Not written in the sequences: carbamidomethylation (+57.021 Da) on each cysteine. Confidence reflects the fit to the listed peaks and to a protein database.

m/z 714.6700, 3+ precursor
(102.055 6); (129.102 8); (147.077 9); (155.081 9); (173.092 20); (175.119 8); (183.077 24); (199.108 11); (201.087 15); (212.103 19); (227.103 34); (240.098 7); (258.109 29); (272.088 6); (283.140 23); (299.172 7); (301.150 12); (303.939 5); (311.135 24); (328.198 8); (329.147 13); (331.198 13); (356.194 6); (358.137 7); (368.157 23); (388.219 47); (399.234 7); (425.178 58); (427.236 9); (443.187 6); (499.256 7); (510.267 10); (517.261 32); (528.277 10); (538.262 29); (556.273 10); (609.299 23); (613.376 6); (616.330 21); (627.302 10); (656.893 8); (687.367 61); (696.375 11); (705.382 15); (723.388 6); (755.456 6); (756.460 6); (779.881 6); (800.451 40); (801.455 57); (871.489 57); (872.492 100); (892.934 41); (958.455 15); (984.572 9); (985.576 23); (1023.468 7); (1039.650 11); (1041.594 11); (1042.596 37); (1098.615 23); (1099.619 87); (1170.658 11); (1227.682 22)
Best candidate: PEMPEAMEQEEVNIPSRR (0.60)
Measured neutral mass: 2140.988 Da
Identified fragments:
(102.055 6) imm(E); (129.102 8) n/a; (147.077 9) n/a; (155.081 9) n/a; (173.092 20) n/a; (175.119 8) y1; (183.077 24) n/a; (199.108 11) a2; (201.087 15) n/a; (212.103 19) n/a; (227.103 34) b2; (240.098 7) n/a; (258.109 29) n/a; (272.088 6) n/a; (283.140 23) n/a; (299.172 7) n/a; (301.150 12) n/a; (303.939 5) n/a; (311.135 24) n/a; (328.198 8) n/a; (329.147 13) n/a; (331.198 13) n/a; (356.194 6) n/a; (358.137 7) n/a; (368.157 23) n/a; (388.219 47) n/a; (399.234 7) n/a; (425.178 58) n/a; (427.236 9) n/a; (443.187 6) n/a; (499.256 7) n/a; (510.267 10) n/a; (517.261 32) n/a; (528.277 10) n/a; (538.262 29) n/a; (556.273 10) n/a; (609.299 23) n/a; (613.376 6) n/a; (616.330 21) n/a; (627.302 10) n/a; (656.893 8) n/a; (687.367 61) n/a; (696.375 11) n/a; (705.382 15) n/a; (723.388 6) n/a; (755.456 6) n/a; (756.460 6) n/a; (779.881 6) y13^2; (800.451 40) n/a; (801.455 57) n/a; (871.489 57) n/a; (872.492 100) n/a; (892.934 41) y15^2; (958.455 15) y16^2; (984.572 9) n/a; (985.576 23) n/a; (1023.468 7) n/a; (1039.650 11) n/a; (1041.594 11) n/a; (1042.596 37) n/a; (1098.615 23) n/a; (1099.619 87) n/a; (1170.658 11) n/a; (1227.682 22) n/a
Probably mixed in: EAGAGGLAIAVEGPSK/2 at m/z 713.88, with b2 201.087, b3 258.109, b4 329.147, y3 331.198, y4 388.219, b6 443.187, y5 517.261, b7 556.273, y6 616.330, y7 687.367, y8 800.451, y9 871.489, y10 984.572, y11 1041.594, y12 1098.615

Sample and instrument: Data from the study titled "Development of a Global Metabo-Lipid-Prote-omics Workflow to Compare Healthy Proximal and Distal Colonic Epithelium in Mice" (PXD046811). Taxon: Mus musculus. Recorded for this sample: genotype: wild type; health: healthy. Proteins were proteolysed with trypsin. Data were collected with HCD fragmentation on Q Exactive HF-X.